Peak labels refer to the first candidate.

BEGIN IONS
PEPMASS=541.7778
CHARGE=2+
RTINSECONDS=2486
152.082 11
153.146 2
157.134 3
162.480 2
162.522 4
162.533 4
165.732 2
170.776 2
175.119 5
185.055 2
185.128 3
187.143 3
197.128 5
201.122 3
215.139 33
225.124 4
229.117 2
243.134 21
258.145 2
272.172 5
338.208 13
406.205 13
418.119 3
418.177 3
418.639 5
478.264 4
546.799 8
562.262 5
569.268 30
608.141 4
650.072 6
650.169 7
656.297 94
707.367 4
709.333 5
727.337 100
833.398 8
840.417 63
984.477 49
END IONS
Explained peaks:
mz,ion
727.337,y7
656.297,y6
840.417,y8
215.139,a2
569.268,y5
243.134,b2
406.205,y4
338.208,b3-H2O
175.119,y1
225.124,b2-H2O
185.128,int. LA
157.134,int. LA-CO
Suggested sequence: ELLASYSGSR
Confidence: 0.99
Formula: C46H75N13O17
Observed mass: 1081.541 Da
Order not fixed by the main ion series: E1-L2, S7-S9

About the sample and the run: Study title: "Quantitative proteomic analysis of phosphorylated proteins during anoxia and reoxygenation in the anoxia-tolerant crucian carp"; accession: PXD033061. The biological source of the sample is Carassius carassius. Sample conditions: material: brain; extract: phosphopeptides (TiO2 enrichment). Enzyme used for proteolysis: trypsin. Instrument | Q Exactive.